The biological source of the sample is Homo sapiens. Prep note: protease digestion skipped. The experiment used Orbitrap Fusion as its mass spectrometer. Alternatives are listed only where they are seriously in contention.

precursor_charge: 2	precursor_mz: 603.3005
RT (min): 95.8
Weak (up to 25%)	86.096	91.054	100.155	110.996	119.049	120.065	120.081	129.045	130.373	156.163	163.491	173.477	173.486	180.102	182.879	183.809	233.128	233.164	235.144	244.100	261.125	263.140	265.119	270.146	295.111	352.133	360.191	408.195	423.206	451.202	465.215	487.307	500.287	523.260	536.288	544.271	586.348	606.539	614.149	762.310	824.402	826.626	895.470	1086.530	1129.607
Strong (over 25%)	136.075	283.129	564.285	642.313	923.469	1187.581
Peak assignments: y1 at 120.065; y2 at 283.129; y5 at 642.313; b2 at 261.125; b3 at 408.195; b4 at 465.215; b5 at 564.285; b7 at 824.402; b8 at 923.469; b9 at 1086.530; y2-H2O at 265.119; b5-CH4SO at 500.287; a5 at 536.288; a8 at 895.470; YV-CO internal at 235.144; YV internal at 263.140; M(+15.99)F internal at 295.111; M(+15.99)FG internal at 352.133; VPY internal at 360.191; M(+15.99)FGV internal at 451.202; Imm-L/I at 86.096; Imm-F at 120.081; Imm-Y at 136.075
First choice: IM(+15.99)FGVPYVYT
Posterior probability: 0.99
Modifications: oxidation on M2; Calculated mass: 1204.5838 Da; Share of listed intensity explained: 73%; From protein: General transcription and DNA repair factor IIH helicase subunit XPD (ERCC2, P18074); Protein's organism: Homo sapiens; Precursor neutral mass: 1204.586 Da; Order not shown by the fragments: I1-M2, P6-Y7